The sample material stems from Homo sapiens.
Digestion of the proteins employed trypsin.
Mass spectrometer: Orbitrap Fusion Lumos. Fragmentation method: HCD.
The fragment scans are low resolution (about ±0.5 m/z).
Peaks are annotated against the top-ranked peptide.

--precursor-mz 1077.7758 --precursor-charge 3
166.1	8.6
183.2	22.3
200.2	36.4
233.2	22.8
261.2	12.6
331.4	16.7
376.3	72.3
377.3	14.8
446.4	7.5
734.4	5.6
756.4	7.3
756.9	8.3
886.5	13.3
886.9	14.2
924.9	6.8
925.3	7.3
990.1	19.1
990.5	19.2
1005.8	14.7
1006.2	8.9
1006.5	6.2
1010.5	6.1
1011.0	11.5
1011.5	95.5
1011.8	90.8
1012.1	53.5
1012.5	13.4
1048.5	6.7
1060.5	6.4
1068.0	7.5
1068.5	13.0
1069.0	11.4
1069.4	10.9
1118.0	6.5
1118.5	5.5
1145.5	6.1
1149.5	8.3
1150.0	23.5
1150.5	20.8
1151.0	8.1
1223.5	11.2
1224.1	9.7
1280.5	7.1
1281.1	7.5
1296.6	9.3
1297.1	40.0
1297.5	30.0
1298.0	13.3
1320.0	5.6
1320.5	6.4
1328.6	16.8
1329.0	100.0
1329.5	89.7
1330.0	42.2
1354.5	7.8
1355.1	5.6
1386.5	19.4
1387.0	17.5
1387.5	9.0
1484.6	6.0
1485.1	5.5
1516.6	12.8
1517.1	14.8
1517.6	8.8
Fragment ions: no ion series assigned
Likeliest peptide: no reliable match
Precursor neutral mass: 3230.306 Da